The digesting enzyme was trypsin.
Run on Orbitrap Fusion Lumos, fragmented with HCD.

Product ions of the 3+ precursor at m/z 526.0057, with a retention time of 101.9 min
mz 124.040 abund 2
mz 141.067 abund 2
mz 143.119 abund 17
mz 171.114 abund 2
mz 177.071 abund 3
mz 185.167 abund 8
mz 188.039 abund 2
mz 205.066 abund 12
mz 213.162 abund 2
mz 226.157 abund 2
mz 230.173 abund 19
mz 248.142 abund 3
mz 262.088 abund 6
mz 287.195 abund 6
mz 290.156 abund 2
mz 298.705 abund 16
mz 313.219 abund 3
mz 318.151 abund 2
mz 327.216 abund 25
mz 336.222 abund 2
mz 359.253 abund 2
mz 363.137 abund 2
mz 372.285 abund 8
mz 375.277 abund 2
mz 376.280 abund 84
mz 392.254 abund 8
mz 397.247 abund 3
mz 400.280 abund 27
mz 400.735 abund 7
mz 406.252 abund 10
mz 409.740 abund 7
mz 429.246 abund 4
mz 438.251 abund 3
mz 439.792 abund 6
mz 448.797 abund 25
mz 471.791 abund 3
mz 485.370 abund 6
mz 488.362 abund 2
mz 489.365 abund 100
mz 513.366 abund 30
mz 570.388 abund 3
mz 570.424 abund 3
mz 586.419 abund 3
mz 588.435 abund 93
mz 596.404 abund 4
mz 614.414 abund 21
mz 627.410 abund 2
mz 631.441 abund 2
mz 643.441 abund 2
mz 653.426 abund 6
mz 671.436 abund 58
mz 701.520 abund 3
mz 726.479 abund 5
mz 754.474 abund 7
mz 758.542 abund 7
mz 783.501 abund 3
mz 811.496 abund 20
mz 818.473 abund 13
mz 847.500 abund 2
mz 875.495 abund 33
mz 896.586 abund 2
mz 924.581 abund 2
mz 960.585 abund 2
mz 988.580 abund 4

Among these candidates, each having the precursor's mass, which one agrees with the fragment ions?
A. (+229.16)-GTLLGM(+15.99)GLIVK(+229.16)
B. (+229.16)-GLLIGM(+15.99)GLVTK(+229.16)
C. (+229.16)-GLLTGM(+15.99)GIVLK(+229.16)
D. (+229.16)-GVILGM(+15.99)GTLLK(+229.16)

C ((+229.16)-GLLTGM(+15.99)GIVLK(+229.16)).

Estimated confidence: very high, 99%
Peak labels:
143.119: internal GI-CO
171.114: internal GI
177.071: internal GM(+15.99)-CO
185.167: internal IV-CO
205.066: internal GM(+15.99)
213.162: internal IV
230.173: tag ion
262.088: internal GM(+15.99)G
287.195: b(1)
318.151: internal M(+15.99)GI
359.253: y(1)-NH3
363.137: internal TGM(+15.99)G
372.285: a(2)
376.280: y(1)
400.280: b(2)
485.370: a(3)
489.365: y(2)
513.366: b(3)
570.424: y(3)-H2O
586.419: a(4)
588.435: y(3)
596.404: b(4)-H2O
614.414: b(4)
643.441: a(5)
653.426: b(5)-H2O
671.436: b(5)
701.520: y(4)
754.474: b(6)-CH4SO
758.542: y(5)
811.496: b(7)-CH4SO
818.473: b(6)
847.500: a(7)
875.495: b(7)
924.581: b(8)-CH4SO
960.585: a(8)
988.580: b(8)